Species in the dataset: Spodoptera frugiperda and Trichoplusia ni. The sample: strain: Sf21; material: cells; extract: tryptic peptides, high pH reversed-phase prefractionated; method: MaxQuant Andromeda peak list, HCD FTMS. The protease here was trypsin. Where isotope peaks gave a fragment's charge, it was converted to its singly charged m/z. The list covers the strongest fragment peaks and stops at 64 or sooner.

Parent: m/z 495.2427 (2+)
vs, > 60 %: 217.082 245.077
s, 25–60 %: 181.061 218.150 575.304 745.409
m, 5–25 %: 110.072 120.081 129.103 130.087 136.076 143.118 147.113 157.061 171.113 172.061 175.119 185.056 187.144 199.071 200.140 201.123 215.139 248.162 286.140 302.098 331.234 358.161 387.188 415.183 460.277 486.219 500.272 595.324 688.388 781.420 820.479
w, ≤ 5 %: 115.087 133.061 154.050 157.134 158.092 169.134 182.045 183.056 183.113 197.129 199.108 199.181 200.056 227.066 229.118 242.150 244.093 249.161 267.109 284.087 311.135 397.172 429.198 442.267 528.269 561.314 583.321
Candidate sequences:
#1 DEGIDELAK	0.99
Calculated monoisotopic mass: 988.4713 Da | Precursor error: -0.5 ppm | Matched intensity: 62% | Bonds covered: 7 of 8 | Residues whose order the peaks leave open: D1-E2
Matched peaks: {"217.082": "a2", "245.077": "b2", "745.409": "y7", "575.304": "y5", "218.150": "y2", "147.113": "y1", "129.103": "y1-H2O", "358.161": "int. IDE", "302.098": "b3", "331.234": "y3", "415.183": "b4", "130.087": "y1-NH3", "143.118": "int. GI-CO", "460.277": "y4", "286.140": "int. GID", "688.388": "y6", "171.113": "int. GI", "201.123": "y2-NH3", "200.140": "y2-H2O", "387.188": "a4", "442.267": "y4-H2O", "397.172": "b4-H2O", "429.198": "int. DELA", "229.118": "int. ID", "227.066": "b2-H2O", "284.087": "b3-H2O"}